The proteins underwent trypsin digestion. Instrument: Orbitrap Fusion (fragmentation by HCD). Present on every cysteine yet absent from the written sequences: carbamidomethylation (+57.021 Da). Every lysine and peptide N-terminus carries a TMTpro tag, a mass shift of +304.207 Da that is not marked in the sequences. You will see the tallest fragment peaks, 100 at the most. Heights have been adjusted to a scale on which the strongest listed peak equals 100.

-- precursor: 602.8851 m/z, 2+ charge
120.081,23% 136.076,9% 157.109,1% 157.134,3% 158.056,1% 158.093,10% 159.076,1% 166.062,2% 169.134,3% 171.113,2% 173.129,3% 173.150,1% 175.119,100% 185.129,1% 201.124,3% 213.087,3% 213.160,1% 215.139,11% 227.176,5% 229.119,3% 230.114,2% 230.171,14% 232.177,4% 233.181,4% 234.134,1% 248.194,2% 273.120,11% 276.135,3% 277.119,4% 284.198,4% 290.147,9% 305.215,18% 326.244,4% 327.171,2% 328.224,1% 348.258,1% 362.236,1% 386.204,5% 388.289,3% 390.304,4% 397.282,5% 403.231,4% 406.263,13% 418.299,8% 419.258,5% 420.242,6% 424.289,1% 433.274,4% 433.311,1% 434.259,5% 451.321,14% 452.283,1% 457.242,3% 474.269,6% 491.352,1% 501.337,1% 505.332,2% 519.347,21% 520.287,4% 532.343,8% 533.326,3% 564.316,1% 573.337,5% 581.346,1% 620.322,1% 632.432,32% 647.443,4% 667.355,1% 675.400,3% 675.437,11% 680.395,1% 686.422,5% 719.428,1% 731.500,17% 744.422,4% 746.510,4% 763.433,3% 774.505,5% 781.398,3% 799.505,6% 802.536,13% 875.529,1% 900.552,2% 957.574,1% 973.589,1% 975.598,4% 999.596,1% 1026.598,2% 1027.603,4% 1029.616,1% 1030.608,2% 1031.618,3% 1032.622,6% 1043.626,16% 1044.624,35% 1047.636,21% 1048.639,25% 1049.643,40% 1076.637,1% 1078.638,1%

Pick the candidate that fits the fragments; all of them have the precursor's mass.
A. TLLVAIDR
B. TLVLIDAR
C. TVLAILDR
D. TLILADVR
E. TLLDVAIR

(A)
Series b and y, matched ions: 12 for A, 7 for B, 7 for C, 7 for D and 7 for E.

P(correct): 99%
Assigned peaks: 175.119 = y1, 290.147 = y2, 403.231 = y3, 474.269 = y4, 573.337 = y5, 686.422 = y6, 799.505 = y7, 406.263 = b1, 519.347 = b2, 632.432 = b3, 731.500 = b4, 802.536 = b5, 157.109 = y1-H2O, 158.093 = y1-NH3, 273.120 = y2-NH3, 386.204 = y3-NH3, 457.242 = y4-NH3, 501.337 = b2-H2O, 491.352 = a2, 284.198 = LVA internal, 326.244 = LLV internal, 397.282 = LLVA internal, 305.215 = cleaved tag